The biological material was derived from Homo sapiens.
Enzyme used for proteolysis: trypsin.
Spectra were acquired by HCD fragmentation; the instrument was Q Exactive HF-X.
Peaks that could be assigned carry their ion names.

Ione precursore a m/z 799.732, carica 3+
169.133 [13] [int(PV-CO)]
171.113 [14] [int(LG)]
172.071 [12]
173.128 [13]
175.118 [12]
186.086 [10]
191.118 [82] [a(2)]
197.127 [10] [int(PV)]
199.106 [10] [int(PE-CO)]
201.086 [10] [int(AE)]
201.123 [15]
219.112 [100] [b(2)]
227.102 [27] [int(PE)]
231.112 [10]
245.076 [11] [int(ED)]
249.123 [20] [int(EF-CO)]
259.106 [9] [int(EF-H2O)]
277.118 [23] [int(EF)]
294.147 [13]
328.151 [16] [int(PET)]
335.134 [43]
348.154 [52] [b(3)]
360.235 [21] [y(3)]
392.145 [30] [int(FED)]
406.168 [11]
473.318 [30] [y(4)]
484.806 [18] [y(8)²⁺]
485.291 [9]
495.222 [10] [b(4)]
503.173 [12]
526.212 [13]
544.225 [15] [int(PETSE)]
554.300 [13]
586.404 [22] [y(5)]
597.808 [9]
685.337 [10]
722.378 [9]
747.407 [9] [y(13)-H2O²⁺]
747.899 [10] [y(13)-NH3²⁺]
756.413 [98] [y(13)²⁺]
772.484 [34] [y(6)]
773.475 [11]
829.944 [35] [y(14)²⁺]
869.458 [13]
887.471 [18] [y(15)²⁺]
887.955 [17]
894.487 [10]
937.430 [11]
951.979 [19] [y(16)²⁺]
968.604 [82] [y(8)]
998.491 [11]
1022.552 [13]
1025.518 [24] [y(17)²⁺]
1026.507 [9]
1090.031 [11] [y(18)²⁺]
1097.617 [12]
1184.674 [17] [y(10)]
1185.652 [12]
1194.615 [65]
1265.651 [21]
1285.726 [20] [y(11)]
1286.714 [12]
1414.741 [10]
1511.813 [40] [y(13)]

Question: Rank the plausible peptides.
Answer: FAEFEDFPETSEPVWILGRK [firm]